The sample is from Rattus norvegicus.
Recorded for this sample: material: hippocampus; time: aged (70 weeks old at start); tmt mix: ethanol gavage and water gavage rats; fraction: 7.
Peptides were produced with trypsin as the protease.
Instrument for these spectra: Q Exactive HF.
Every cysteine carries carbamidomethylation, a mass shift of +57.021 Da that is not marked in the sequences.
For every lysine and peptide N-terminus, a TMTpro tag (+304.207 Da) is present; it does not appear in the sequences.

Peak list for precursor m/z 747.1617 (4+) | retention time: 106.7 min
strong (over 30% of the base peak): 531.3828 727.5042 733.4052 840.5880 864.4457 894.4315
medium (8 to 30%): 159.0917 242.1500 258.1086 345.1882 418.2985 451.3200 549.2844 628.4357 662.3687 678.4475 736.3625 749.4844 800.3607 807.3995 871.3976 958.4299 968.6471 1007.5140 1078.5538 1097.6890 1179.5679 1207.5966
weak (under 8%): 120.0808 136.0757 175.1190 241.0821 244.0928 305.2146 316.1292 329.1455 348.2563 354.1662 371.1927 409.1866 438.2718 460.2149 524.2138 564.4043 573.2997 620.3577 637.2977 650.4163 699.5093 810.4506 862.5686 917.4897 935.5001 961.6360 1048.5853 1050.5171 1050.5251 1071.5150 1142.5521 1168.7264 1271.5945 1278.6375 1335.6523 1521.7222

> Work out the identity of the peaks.
ion	m/z
y1	451.3200
y2	564.4043
y3	678.4475
y4	749.4844
y5	862.5686
y6	961.6360
b2	549.2844
b3	662.3687
b4	733.4052
b5	864.4457
b6	1050.5251
b7	1179.5679
b8	1278.6375
b10	1521.7222
imm(F)	120.0808
imm(W)	159.0917
whole tag	305.2146

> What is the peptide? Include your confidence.
EDIAMWEVNEAFSVVVLANIK - 0.99

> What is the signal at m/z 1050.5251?
Peak m/z 1050.5251 -> b6: the first 6 residues (EDIAMW), charge 1+.

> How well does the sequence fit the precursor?
Since the calculated m/z is 747.1617, the error works out to 0.0 ppm.

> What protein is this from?
Acetyl-CoA acetyltransferase, mitochondrial (Acat1, P17764), residues 342 to 362.